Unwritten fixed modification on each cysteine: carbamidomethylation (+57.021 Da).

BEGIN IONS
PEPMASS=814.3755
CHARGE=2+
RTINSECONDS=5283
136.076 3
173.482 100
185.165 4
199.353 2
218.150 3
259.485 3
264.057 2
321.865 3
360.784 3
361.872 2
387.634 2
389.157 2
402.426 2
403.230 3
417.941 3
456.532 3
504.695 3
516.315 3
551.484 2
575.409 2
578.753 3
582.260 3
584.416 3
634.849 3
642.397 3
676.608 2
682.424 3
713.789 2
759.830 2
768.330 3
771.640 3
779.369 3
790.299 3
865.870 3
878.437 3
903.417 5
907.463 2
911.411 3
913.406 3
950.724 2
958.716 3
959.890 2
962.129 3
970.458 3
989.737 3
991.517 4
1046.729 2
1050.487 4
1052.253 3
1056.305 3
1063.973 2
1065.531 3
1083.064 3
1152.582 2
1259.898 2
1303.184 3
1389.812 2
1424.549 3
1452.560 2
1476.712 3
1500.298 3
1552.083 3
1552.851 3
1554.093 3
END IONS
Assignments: 903.42 (y9), 911.41 (b8), 1050.49 (y10)
Putative IDs: {"VAMEFFDAADAQANK": "possible"}

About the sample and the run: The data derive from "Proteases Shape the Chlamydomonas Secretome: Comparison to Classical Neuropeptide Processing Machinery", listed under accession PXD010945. The biological source of the sample is Chlamydomonas reinhardtii. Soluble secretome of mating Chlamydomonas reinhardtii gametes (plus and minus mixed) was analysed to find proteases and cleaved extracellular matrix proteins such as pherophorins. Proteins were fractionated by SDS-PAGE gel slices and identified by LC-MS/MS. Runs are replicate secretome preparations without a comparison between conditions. Soluble mating secretome separated by SDS-PAGE, gel slices in-gel digested with trypsin; nanoUPLC C18 reversed-phase, 3-35% acetonitrile gradient, Orbitrap Fusion DDA; Mascot search. Recorded for this sample: material: soluble secretome of mating gametes; extract: SDS-PAGE gel slice, tryptic digest. Enzyme: trypsin. Instrument = Orbitrap Fusion; fragmentation = HCD.